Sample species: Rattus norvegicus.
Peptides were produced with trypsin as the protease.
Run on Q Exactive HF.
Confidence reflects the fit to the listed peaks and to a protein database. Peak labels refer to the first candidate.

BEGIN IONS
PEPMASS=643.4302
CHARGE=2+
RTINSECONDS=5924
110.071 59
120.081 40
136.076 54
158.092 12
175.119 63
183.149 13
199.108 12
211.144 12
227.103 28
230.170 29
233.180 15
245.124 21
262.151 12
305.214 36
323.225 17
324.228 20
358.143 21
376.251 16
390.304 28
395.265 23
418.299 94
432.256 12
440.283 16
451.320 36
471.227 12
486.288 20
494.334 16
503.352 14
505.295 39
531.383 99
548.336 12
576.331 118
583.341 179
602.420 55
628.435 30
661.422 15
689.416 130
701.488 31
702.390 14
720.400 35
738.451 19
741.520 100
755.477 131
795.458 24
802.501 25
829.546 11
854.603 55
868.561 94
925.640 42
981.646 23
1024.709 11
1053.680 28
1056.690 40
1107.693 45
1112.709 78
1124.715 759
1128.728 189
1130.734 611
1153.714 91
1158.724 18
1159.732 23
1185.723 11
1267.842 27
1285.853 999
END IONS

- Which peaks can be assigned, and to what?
  y1 +R 175.12
y2 +S 262.15
y4 +AV 432.26
y7 +PIL 755.48
y8 +L 868.56
b1 +[TMTpro]-L 418.30
b2 +L 531.38
b3 +P 628.44
b4 +I 741.52
b5 +L 854.60
b6 +A 925.64
b7 +V 1024.71
y1-17 158.09
y2-17 245.12
y7-17 738.45
a1 390.30
precursor 1285.85
intact tag 305.21

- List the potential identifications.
  [TMTpro]-LLPILAVSR, near certain